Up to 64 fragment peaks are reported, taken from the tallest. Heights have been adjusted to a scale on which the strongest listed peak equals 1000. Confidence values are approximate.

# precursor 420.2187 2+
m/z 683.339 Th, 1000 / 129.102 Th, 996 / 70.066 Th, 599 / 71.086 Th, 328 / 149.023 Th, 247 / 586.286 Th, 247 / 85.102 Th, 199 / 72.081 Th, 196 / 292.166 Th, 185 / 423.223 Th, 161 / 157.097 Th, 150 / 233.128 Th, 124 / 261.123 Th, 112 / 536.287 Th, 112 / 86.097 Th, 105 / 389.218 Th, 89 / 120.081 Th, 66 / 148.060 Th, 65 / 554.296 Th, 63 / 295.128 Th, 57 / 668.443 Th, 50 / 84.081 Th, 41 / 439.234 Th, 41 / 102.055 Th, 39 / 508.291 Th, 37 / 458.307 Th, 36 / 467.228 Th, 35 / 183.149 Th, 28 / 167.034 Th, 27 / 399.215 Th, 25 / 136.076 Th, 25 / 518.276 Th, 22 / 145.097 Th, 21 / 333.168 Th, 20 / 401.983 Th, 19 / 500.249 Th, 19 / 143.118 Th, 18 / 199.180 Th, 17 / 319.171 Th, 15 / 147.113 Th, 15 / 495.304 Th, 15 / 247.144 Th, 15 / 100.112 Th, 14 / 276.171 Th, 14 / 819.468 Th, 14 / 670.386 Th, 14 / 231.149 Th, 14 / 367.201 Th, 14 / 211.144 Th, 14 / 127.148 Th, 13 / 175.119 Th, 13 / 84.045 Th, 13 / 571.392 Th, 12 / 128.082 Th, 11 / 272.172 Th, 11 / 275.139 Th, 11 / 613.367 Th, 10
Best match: GVPYKFE
Certainty: good
Modifications: none
Elemental formula: C41H58N8O11
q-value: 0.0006
Protein: Putative heme-copper oxidase subunit II (coxB, A0A060HPG5)
Position in protein: 70-76
Peptide ends: one end was not made by the enzyme
Stretches of unproven order: G1-V2
Fragment matches: 148.060 is y1, 295.128 is y2, 423.223 is y3, 586.286 is y4, 683.339 is y5, 157.097 is b2, 333.168 is y5-H2O^2, 129.102 is a2, 233.128 is int PY-CO, 261.123 is int PY, 276.171 is int KF, 292.166 is int YK, 389.218 is int PYK, 439.234 is int YKF, 536.287 is int PYKF, 70.066 is imm P, 72.081 is imm V, 84.045 is imm E-H2O, 84.081 is imm K-NH3, 102.055 is imm E, 120.081 is imm F, 136.076 is imm Y

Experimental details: The sample was sourced from Nitrososphaera viennensis EN76. Recorded for this sample: strain: EN76; material: membrane fraction; medium: freshwater medium with ammonium chloride and pyruvate; setting: continuous bioreactor culture; extract: n-dodecyl-beta-D-maltoside solubilised membrane proteins, gel bands. Digestion protease: trypsin. The mass spectrometer was Q Exactive HF. Fragment peaks have been charge-reduced to 1+ wherever their charge could be determined.